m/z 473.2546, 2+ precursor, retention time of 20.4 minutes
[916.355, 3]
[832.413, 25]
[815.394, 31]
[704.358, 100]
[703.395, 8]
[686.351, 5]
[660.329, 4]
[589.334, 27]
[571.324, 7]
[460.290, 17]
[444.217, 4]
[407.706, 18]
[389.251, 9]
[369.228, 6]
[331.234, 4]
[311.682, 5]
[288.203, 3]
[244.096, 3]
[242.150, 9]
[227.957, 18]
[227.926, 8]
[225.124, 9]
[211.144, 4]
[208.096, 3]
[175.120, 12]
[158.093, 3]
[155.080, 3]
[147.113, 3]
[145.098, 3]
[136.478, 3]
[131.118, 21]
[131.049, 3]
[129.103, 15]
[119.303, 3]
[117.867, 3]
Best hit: LQDEATLR
Match confidence: very strong, 99%
Mods: none; Elemental formula: C39H68N12O15; Calculated monoisotopic mass: 944.4927 Da; Precursor error: +2.0 ppm; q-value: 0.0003; Order taken from the database: none
Peak labels: y(1)-17 158.09, y(1) 175.12, b(2)-17 225.12, b(2) 242.15, y(2) 288.20, y(3) 389.25, y(7)-18(2+) 407.71, y(4) 460.29, y(5)-18 571.32, y(5) 589.33, y(6)-18 686.35, y(6) 704.36, y(7)-17 815.39, y(7) 832.41

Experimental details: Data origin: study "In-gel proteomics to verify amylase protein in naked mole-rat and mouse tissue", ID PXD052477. Species listed for the study: Mus musculus and Heterocephalus glaber. Tissue homogenized in RIPA, SDS-PAGE, gel bands (22-65 kDa) excised, reduced, alkylated, trypsin digested, StageTip cleanup; nanoLC C18 on Orbitrap Exploris 480 with FAIMS (-40/-60 V), DDA top 12. Sample conditions: extract: in-gel tryptic digest. Protease used: trypsin. Instrument: Orbitrap Exploris 480; fragmentation: HCD.